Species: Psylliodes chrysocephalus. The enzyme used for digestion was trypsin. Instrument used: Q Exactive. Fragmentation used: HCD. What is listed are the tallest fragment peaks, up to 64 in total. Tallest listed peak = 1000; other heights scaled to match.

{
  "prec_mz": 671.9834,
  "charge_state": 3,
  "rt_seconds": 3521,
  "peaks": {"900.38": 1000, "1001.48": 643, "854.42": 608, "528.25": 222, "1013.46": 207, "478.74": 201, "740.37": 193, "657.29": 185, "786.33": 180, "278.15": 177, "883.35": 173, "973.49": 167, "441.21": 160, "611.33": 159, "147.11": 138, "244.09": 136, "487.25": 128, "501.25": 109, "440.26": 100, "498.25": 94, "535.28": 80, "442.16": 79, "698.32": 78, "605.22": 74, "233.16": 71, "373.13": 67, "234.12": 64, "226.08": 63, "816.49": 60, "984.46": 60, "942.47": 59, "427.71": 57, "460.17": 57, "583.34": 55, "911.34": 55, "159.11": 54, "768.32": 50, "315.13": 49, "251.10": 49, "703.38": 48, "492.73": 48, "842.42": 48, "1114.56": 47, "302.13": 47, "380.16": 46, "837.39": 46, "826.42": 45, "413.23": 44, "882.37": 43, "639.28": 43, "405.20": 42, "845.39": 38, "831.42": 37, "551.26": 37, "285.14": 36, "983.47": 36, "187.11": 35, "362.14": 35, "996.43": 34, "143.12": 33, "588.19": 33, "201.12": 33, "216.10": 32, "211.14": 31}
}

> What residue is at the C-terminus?
Lysine, K.

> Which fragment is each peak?
y1 at 147.11 | internal EN-28 at 216.10 | internal EN-18 at 226.08 | internal EN at 244.09 | internal SY at 251.10 | y2 at 278.15 | internal FH at 285.14 | internal NEE at 373.13 | b8^2+ at 427.71 | y3 at 441.21 | internal NEES at 460.17 | b9-17^2+ at 492.73 | b5 at 498.25 | b9^2+ at 501.25 | y4 at 528.25 | b6 at 611.33 | y5-18 at 639.28 | y5 at 657.29 | b7 at 740.37 | y6-18 at 768.32 | y6 at 786.33 | a8 at 826.42 | b8-17 at 837.39 | b8 at 854.42 | y7-18 at 882.37 | y7-17 at 883.35 | y7 at 900.38 | a9 at 973.49 | b9-18 at 983.47 | b9-17 at 984.46 | y8-17 at 996.43 | b9 at 1001.48 | y8 at 1013.46 | b10 at 1114.56

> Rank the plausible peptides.
GVFHGIENFINEESYMK 99%

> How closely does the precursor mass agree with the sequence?
The mass error is -0.9 ppm, as the calculated m/z is 671.9840.

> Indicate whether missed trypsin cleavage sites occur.
The peptide contains none.

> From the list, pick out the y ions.
y1, y2, y3, y4, y5, y6, y7 and y8.